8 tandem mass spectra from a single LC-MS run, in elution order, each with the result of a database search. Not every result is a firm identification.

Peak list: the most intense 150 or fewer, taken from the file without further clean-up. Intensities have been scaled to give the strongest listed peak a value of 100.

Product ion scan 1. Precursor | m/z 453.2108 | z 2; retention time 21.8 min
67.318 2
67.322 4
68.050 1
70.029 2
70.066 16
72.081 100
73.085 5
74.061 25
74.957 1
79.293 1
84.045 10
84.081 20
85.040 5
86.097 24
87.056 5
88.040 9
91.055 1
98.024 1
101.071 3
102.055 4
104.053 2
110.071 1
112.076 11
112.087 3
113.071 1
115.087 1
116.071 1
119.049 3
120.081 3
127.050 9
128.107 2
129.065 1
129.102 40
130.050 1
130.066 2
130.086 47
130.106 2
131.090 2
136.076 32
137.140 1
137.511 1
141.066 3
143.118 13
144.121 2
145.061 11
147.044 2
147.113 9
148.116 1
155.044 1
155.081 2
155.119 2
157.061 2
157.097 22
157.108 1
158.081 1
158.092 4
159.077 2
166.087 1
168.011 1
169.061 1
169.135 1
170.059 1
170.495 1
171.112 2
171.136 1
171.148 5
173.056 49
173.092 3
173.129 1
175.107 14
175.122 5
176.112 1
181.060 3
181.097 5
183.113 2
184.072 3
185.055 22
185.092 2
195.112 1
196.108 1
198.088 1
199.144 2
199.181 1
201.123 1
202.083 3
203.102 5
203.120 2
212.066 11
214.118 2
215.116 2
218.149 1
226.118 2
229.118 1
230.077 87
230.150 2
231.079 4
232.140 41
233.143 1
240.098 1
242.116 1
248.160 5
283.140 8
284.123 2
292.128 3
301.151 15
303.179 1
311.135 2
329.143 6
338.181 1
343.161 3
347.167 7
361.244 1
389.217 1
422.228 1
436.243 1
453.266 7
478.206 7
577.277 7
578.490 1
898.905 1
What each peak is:
| m/z | ion |
|---|---|
| 72.081 | immonium V |
| 73.085 | immonium V isotope |
| 88.040 | a1 |
| 104.053 | immonium M |
| 112.087 | immonium R-17 |
| 129.102 | internal-GV-28 |
| 145.061 | a2 |
| 155.044 | b2-18 |
| 157.097 | internal-GV |
| 157.108 | y1-18 |
| 158.092 | y1-17 |
| 171.148 | internal-VV-28 |
| 173.056 | b2 |
| 175.122 | y1 |
| 199.144 | internal-VV |
| 202.083 | a3 |
| 212.066 | b3-18 |
| 214.118 | internal-GGV |
| 215.116 | y2-17 |
| 230.077 | b3 |
| 231.079 | b3 isotope |
| 232.140 | y2 |
| 233.143 | y2 isotope |
| 301.151 | a4 |
| 311.135 | b4-18 |
| 329.143 | b4 |
| 347.167 | y3 |
| 478.206 | y4 |
| 577.277 | y5 |
Interpretation: DGGVVMDGR
ID confidence: confident

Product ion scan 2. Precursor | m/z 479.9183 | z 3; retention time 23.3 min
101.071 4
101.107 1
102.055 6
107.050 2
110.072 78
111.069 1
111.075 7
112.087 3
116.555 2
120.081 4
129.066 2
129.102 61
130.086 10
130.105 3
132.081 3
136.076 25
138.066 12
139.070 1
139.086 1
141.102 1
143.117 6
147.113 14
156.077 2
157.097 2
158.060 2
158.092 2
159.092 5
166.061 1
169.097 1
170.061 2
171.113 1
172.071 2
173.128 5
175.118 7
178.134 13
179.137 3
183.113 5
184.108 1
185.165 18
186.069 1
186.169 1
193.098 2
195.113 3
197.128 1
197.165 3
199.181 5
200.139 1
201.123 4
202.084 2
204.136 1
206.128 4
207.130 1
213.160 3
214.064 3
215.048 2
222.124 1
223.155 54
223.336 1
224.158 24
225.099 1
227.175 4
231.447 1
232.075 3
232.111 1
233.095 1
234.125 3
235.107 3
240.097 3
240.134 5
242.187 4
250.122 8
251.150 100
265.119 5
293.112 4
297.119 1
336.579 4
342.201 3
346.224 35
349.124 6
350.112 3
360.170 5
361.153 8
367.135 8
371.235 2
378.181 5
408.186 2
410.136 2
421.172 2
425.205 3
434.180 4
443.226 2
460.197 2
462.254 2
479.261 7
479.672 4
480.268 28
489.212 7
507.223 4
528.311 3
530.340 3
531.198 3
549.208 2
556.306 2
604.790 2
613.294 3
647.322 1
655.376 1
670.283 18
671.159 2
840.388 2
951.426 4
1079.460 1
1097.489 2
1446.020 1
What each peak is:
| m/z | ion |
|---|---|
| 101.071 | immonium Q |
| 101.107 | immonium K |
| 102.055 | immonium E |
| 129.102 | y1-18 |
| 130.086 | y1-17 |
| 130.105 | y1-18 isotope |
| 136.076 | immonium Y |
| 147.113 | y1 |
| 185.165 | a2 |
| 186.169 | a2 isotope |
| 213.160 | b2 |
| 232.111 | y2-18 |
| 233.095 | y2-17 |
| 250.122 | y2 |
| 360.170 | y3-18 |
| 361.153 | y3-17 |
| 378.181 | y3 |
| 489.212 | y4-18 |
| 507.223 | y4 |
| 604.790 | y10-17^2 |
| 613.294 | y10^2 |
| 655.376 | b6 |
| 670.283 | y5 |
| 840.388 | y7 |
| 951.426 | y8-17 |
| 1097.489 | y9 |
Interpretation: VLKEQGIYEQCK
ID confidence: confident

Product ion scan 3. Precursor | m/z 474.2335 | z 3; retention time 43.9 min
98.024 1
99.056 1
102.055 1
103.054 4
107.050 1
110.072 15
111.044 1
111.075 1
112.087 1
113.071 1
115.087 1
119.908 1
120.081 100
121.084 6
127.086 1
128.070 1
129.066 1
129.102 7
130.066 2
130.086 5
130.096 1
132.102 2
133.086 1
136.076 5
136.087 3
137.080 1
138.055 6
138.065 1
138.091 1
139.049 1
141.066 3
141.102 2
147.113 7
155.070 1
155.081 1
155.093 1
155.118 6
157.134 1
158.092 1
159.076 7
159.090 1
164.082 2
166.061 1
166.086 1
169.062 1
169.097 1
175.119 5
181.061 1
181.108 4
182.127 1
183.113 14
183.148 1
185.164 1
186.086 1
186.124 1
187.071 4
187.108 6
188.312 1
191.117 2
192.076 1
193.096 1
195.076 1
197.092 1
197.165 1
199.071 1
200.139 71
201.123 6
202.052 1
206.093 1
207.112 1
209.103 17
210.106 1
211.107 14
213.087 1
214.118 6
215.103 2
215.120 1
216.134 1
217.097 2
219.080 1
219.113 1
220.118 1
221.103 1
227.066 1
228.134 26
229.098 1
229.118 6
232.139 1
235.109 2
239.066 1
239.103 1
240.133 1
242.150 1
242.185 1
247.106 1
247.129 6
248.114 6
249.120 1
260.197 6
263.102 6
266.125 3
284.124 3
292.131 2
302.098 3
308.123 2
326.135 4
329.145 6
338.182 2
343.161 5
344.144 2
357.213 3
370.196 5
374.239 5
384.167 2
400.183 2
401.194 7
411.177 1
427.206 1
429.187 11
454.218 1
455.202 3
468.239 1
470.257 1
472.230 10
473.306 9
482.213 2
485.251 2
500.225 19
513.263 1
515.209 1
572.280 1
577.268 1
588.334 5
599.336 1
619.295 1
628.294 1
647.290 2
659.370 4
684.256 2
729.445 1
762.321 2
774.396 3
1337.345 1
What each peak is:
| m/z | ion |
|---|---|
| 110.072 | immonium H |
| 111.075 | immonium H isotope |
| 120.081 | immonium F |
| 121.084 | immonium F isotope |
| 129.066 | internal-AG |
| 129.102 | y1-18 |
| 130.086 | y1-17 |
| 136.076 | immonium Y |
| 137.080 | immonium Y isotope |
| 147.113 | y1 |
| 159.076 | internal-DA-28 |
| 181.108 | a2 |
| 186.124 | internal-VN-28 |
| 187.071 | internal-DA |
| 187.108 | internal-DV-28 |
| 191.117 | internal-AF-28 |
| 200.139 | internal-NI-28 |
| 206.093 | b4-18^2 |
| 207.112 | internal-YA-28 |
| 209.103 | b2 |
| 210.106 | b2 isotope |
| 214.118 | internal-VN |
| 215.103 | internal-DV |
| 215.120 | internal-VN isotope |
| 219.113 | internal-AF |
| 228.134 | internal-NI |
| 235.109 | internal-YA |
| 242.185 | y2-18 |
| 248.114 | b3-18 |
| 249.120 | b3-18 isotope |
| 260.197 | y2 |
| 263.102 | internal-FD |
| 266.125 | b3 |
| 292.131 | internal-AGY |
| 302.098 | internal-DAD |
| 329.145 | internal-DVN |
| 357.213 | y3-17 |
| 374.239 | y3 |
| 400.183 | internal-ADVN |
| 401.194 | a4 |
| 411.177 | b4-18 |
| 429.187 | b4 |
| 472.230 | a5 |
| 482.213 | b5-18 |
| 500.225 | b5 |
| 588.334 | y5 |
| 619.295 | a6 |
| 647.290 | b6 |
| 659.370 | y6 |
| 762.321 | b7 |
| 774.396 | y7 |
Interpretation: HAGYAFDADVNIK
ID confidence: confident

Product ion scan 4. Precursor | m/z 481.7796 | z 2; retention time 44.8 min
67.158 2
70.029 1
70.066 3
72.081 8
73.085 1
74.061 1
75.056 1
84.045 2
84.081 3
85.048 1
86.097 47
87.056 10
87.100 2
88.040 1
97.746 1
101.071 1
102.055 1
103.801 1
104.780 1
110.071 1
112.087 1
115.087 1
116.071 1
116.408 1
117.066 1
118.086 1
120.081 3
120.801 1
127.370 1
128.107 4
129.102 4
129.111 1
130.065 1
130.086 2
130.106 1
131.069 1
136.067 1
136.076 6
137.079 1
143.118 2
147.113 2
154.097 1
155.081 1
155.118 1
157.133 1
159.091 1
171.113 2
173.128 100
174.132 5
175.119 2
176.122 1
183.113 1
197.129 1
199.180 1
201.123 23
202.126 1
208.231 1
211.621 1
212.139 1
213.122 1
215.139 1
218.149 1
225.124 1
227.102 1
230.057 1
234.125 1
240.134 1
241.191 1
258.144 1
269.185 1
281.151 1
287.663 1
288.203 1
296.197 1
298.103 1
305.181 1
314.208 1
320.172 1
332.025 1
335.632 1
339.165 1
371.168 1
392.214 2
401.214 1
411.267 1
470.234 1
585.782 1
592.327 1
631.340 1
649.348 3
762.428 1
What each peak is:
| m/z | ion |
|---|---|
| 84.081 | immonium K-17 |
| 86.097 | immonium L/I |
| 87.100 | immonium L/I isotope |
| 129.102 | y1-18 |
| 130.086 | y1-17 |
| 143.118 | internal-LG-28 |
| 147.113 | y1 |
| 171.113 | internal-LG |
| 173.128 | a2 |
| 174.132 | a2 isotope |
| 183.113 | b2-18 |
| 201.123 | b2 |
| 202.126 | b2 isotope |
| 218.149 | y2 |
| 240.134 | internal-LGS-18 |
| 258.144 | internal-LGS |
| 287.663 | y6-18^2 |
| 296.197 | b3-18 |
| 305.181 | y3 |
| 314.208 | b3 |
| 392.214 | y4 |
| 592.327 | y6 |
| 631.340 | y7-18 |
| 649.348 | y7 |
| 762.428 | y8 |
Interpretation: SLLGSISSAK
ID confidence: confident

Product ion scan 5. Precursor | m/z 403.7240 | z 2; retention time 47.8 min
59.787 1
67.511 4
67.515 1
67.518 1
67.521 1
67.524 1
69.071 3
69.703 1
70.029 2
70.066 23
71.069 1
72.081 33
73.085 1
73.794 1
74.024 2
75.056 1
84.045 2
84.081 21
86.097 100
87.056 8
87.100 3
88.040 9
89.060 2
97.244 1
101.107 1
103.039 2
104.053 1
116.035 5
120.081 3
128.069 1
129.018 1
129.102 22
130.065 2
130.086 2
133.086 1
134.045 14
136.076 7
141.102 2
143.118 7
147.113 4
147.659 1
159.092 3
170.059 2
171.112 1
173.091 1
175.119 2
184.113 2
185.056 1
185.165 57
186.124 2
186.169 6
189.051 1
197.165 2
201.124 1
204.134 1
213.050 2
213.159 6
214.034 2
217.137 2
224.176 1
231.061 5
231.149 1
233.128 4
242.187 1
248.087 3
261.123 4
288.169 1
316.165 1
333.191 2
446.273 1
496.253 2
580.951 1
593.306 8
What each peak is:
| m/z | ion |
|---|---|
| 84.081 | immonium K-17 |
| 86.097 | immonium L/I |
| 87.056 | immonium N |
| 87.100 | immonium L/I isotope |
| 88.040 | immonium D |
| 101.107 | a1 |
| 116.035 | y1-18 |
| 120.081 | immonium F |
| 134.045 | y1 |
| 224.176 | b2-18 |
| 231.061 | y2-17 |
| 242.187 | b2 |
| 248.087 | y2 |
| 446.273 | b4 |
Interpretation: KLFGIND
ID confidence: likely

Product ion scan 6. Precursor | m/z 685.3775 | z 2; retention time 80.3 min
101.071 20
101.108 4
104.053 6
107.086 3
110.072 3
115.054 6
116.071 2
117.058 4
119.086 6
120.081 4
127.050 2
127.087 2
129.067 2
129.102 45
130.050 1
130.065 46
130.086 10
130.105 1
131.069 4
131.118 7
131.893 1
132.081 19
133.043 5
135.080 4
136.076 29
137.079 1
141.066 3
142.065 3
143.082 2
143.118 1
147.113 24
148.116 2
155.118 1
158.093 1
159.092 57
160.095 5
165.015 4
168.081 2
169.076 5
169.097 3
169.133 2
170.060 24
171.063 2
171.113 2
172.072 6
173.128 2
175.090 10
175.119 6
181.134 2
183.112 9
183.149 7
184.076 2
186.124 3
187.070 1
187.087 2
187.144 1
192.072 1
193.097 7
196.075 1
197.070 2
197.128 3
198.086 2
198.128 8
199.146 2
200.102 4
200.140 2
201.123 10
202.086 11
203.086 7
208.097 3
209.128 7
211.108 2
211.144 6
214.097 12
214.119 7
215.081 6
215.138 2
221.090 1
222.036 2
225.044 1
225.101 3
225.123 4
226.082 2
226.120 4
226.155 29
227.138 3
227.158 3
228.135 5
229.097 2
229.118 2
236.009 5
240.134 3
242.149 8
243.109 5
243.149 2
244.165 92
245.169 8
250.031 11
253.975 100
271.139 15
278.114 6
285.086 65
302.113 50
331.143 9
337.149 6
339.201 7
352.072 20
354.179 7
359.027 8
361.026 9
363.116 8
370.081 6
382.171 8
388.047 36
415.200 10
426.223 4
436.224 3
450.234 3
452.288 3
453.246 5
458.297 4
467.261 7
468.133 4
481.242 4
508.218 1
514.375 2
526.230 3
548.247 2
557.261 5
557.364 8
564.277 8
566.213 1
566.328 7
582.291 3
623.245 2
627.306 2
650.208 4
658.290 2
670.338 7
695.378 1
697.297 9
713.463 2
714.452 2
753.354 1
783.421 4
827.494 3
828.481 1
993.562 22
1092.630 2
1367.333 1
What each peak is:
| m/z | ion |
|---|---|
| 101.071 | immonium Q |
| 101.108 | immonium K |
| 129.102 | y1-18 |
| 130.086 | y1-17 |
| 147.113 | y1 |
| 148.116 | y1 isotope |
| 159.092 | immonium W |
| 160.095 | immonium W isotope |
| 226.155 | y2-18 |
| 227.138 | y2-17 |
| 227.158 | y2-18 isotope |
| 244.165 | y2 |
| 245.169 | y2 isotope |
| 271.139 | internal-NGV |
| 302.113 | b2 |
| 415.200 | b3 |
| 458.297 | y4 |
| 526.230 | b4-17 |
| 557.364 | y5 |
| 697.297 | b6-17 |
| 827.494 | y8 |
Interpretation: WDLQNGVVTIPK
ID confidence: confident
Probably co-isolated: MAQVAADYNVPIILMHNR (3+), giving y1 175.119, b2 203.086, b3 331.143, y3 426.223, y4 557.261, y8 993.562, y9 1092.630

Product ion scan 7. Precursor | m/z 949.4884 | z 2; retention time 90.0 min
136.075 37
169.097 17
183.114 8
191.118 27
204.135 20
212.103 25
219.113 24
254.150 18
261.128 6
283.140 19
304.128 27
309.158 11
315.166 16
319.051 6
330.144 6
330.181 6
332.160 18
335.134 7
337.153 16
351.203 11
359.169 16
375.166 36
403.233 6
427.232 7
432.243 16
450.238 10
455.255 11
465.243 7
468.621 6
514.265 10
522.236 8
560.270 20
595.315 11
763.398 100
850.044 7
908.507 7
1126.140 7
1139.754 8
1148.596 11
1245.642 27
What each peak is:
| m/z | ion |
|---|---|
| 136.075 | immonium Y |
| 169.097 | internal-PA |
| 191.118 | a2 |
| 204.135 | y2 |
| 212.103 | internal-PN |
| 219.113 | b2 |
| 283.140 | internal-PNA |
| 315.166 | y3-18 |
| 332.160 | internal-AYP |
| 375.166 | internal-YPN |
| 432.243 | y4 |
| 560.270 | internal-PAYVE |
| 595.315 | y5 |
| 763.398 | y7 |
| 1148.596 | y11 |
| 1245.642 | y12 |
Interpretation: AFLSAYPNASLPAYVEGK
ID confidence: probable

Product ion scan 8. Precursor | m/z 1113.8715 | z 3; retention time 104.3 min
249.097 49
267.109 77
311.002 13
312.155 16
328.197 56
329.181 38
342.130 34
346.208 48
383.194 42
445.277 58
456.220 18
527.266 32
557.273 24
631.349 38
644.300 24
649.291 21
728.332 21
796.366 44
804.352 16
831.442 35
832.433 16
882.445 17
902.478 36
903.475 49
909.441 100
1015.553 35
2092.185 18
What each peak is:
| m/z | ion |
|---|---|
| 249.097 | b2-18 |
| 267.109 | b2 |
| 312.155 | internal-PDV |
| 328.197 | y3-18 |
| 329.181 | y3-17 |
| 342.130 | internal-EPD |
| 346.208 | y3 |
| 383.194 | internal-PDVA |
| 445.277 | y4 |
| 631.349 | y5 |
| 644.300 | internal-PIGDNF |
| 649.291 | b6 |
| 796.366 | b7 |
| 831.442 | y7 |
| 902.478 | y8 |
| 909.441 | b8 |
| 1015.553 | y9 |
Interpretation: HEPDVAFLPIGDNFTMGPEDAAIAAEWVQAK
ID confidence: probable

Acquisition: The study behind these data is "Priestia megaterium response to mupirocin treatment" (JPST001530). Material from Priestia megaterium NBRC 15308 = ATCC 14581 was analysed. Sample conditions: strain: NBRC 15308 (ATCC 14581). Digestion of the proteins employed trypsin. Recorded on Q Exactive.